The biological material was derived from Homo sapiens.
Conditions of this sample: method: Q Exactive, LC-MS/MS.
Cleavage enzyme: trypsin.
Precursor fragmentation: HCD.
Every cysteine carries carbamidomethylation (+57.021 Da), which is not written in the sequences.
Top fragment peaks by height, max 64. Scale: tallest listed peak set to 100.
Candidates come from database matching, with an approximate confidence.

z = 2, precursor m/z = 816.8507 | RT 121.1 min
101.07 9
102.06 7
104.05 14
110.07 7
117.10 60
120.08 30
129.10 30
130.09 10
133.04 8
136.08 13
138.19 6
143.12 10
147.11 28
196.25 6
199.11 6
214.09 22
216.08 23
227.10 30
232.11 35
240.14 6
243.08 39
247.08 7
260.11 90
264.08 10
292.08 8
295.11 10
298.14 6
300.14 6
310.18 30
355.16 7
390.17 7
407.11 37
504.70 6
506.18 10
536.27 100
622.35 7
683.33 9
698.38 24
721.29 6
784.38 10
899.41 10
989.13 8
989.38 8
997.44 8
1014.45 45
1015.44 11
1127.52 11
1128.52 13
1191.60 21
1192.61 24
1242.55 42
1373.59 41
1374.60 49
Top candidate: VCMDLN(deam)DTFPEYK [99%]
Elemental formula: C71H105N15O25S2
Calculated monoisotopic mass: 1631.6847 Da
Precursor mass error: +1.3 ppm
Matched intensity: 68%
From protein: Guanine deaminase (GDA, Q9Y2T3)
Protein's organism: Homo sapiens
What each peak is: 102.06 -> immonium E; 104.05 -> immonium M; 120.08 -> immonium F; 129.10 -> y1-H2O; 130.09 -> y1-NH3; 133.04 -> immonium C(cam); 136.08 -> immonium Y; 147.11 -> y1; 199.11 -> int PE-CO; 227.10 -> int PE; 232.11 -> a2; 247.08 -> int MD; 260.11 -> b2; 264.08 -> int CM-CO; 292.08 -> int CM; 310.18 -> y2; 390.17 -> int PEY; 407.11 -> int CMD; 506.18 -> b4; 536.27 -> y4; 683.33 -> y5; 784.38 -> y6; 899.41 -> y7; 1014.45 -> y8; 1127.52 -> y9; 1128.52 -> y9 M+1; 1242.55 -> y10; 1373.59 -> y11; 1374.60 -> y11 M+1